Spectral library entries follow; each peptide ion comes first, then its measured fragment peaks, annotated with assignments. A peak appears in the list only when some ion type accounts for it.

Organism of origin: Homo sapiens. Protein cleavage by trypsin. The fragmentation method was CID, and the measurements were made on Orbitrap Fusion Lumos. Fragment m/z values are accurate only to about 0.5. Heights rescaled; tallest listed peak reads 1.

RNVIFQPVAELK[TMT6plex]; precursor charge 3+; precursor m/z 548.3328
309.89/0.03 "y3++"
345.43/0.09 "y4++"
376.37/0.93 "y1"
377.33/0.26 "y1 M+1"
380.03/0.07 "b6++"
428.57/0.15 "b7++"
443.62/0.43 "y6++"
478.10/0.64 "b8++"
483.38/0.07 "b4"
489.47/0.47 "y2"
490.45/0.20 "y2 M+1"
513.68/0.65 "b9++"
569.13/0.22 "b10-H2O++"
578.29/1.00 "b10++"
618.45/0.26 "y3"
630.43/0.04 "b5"
689.54/0.36 "y4"
758.46/0.24 "b6"
788.56/0.04 "y5"
885.62/0.04 "y6"
954.62/0.06 "b8"
Match confidence: firm, 99%

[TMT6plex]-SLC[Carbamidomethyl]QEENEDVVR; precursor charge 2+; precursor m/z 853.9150
289.27/0.03 "a1"
317.27/0.14 "b1"
373.32/0.43 "y3"
402.38/0.05 "a2"
430.36/0.16 "b2"
471.33/0.04 "y4-NH3"
488.35/0.20 "y4"
562.43/0.06 "a3"
590.43/0.20 "b3"
599.40/0.03 "y5-H2O"
617.43/0.05 "y5"
690.55/0.05 "a4"
714.50/0.04 "y6-NH3"
718.49/0.24 "b4"
731.48/0.30 "y6"
819.55/0.16 "a5"
842.50/0.04 "y7-H2O"
845.33/0.33 "parent-H2O++"
847.56/0.10 "b5"
860.50/0.11 "y7"
948.61/0.05 "a6"
971.60/0.04 "y8-H2O"
976.59/0.39 "b6"
989.61/0.16 "y8"
1090.61/0.12 "b7"
1099.62/0.04 "y9-H2O"
1100.62/0.06 "y9-NH3"
1117.69/0.14 "y9"
1191.69/0.04 "a8"
1219.68/0.30 "b8"
1260.65/0.06 "y10-NH3"
1277.70/0.31 "y10"
1316.67/0.05 "b9-H2O"
1317.71/0.07 "b9-NH3"
1334.70/1.00 "b9"
1335.76/0.05 "b9 M+1"
1390.74/0.24 "y11"
1433.75/0.24 "b10"
1532.80/0.31 "b11"
1533.79/0.03 "b11 M+1"
Match confidence: firm, 99%

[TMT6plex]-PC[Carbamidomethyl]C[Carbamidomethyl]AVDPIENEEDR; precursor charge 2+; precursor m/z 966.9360
290.21/0.01 "y2"
419.22/0.01 "y3"
487.35/0.01 "b2"
619.31/0.02 "a3"
647.40/0.02 "b3"
648.36/0.01 "b3 M+1"
662.31/0.10 "y5"
663.36/0.04 "y5 M+1"
718.34/0.05 "b4"
791.37/0.02 "y6"
817.48/0.07 "b5"
932.46/1.00 "b6"
983.54/0.02 "y8-H2O"
984.51/0.04 "y8-NH3"
985.44/0.03 "y8-NH3 M+1"
1001.55/0.84 "y8"
1116.60/0.04 "y9"
1142.59/0.03 "b8"
1271.75/0.05 "b9"
1758.76/0.03 "b13"
Match confidence: firm, 99%